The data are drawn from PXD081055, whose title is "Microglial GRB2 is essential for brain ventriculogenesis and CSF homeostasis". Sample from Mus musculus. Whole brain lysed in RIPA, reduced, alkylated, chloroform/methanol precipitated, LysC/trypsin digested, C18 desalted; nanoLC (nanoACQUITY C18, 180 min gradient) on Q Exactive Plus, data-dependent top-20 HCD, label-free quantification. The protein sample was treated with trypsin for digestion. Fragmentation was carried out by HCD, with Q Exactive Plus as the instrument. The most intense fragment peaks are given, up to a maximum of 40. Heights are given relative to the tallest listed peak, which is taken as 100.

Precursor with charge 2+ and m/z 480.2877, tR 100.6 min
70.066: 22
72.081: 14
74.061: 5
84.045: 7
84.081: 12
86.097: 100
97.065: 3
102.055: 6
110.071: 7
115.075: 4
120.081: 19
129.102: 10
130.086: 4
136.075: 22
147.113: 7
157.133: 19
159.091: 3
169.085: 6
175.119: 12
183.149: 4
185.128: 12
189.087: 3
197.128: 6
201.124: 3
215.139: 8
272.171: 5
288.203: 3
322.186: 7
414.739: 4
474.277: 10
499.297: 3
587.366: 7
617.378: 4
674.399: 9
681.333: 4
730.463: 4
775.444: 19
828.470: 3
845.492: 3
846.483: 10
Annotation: y1 +R = 175.12 | y2 +L = 288.20 | y3 +W = 474.28 | y4 +L = 587.37 | y5 +S = 674.40 | y6 +T = 775.44 | y7 +A = 846.48 | b2 +LA = 185.13 | y7-H2O = 828.47 | y7-H2O++ = 414.74 | a2 = 157.13 | TS internal = 189.09 | SL internal = 201.12 | T immonium = 74.06 | L/I immonium = 86.10 | W immonium = 159.09
Suggested sequence: LATSLWLR
P(correct): 0.99
PTMs: none | Explained intensity: 54% | Bonds covered: 7 of 7 | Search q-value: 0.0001 | Observed mass: 958.561 Da